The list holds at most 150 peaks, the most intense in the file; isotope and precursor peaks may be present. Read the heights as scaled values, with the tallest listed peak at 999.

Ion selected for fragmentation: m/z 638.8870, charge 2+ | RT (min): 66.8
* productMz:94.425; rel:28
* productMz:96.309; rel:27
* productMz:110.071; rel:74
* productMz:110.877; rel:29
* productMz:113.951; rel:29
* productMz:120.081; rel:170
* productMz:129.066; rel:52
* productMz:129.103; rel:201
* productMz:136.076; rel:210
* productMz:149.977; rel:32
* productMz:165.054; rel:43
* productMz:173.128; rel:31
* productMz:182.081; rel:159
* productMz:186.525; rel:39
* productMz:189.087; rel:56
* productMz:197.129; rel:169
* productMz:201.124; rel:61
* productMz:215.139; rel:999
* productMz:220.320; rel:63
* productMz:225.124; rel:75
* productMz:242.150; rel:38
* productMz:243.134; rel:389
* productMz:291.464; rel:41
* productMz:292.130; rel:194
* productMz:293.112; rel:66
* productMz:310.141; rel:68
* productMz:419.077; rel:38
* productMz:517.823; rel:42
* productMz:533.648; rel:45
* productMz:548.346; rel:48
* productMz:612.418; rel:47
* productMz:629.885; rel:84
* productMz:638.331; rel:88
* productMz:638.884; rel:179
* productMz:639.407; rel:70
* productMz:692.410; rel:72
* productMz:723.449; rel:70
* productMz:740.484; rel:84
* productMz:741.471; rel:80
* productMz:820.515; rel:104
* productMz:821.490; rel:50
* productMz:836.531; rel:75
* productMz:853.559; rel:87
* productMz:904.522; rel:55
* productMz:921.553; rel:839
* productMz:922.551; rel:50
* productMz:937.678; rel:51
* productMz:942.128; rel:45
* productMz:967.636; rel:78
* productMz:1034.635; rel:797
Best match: EIITKRLLQY, probability 0.99
Mods: none
Formula: C59H101N15O16
Mass error: +3.4 ppm
Matched intensity: 73%
Observed mass: 1275.759 Da
Residues the ladder does not order: E1-I2
Peaks accounted for:
136.076	immonium Y
182.081	y1
215.139	a2
225.124	b2-H2O
242.150	int. LQ
243.134	b2
292.130	y2-H2O
293.112	y2-NH3
310.141	y2
517.823	y8²⁺
548.346	b9²⁺
629.885	prec-H2O²⁺
638.884	prec²⁺
692.410	y5
723.449	b6-H2O
741.471	b6
820.515	y6
836.531	b7-H2O
904.522	y7-NH3
921.553	y7
922.551	y7 M+1
967.636	b8
1034.635	y8

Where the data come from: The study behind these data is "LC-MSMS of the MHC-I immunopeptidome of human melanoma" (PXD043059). Organism: Homo sapiens. Experimental condition: extract: MHC class I immunoprecipitated peptides. Undigested sample; no protease applied. Instrument = orbitrap.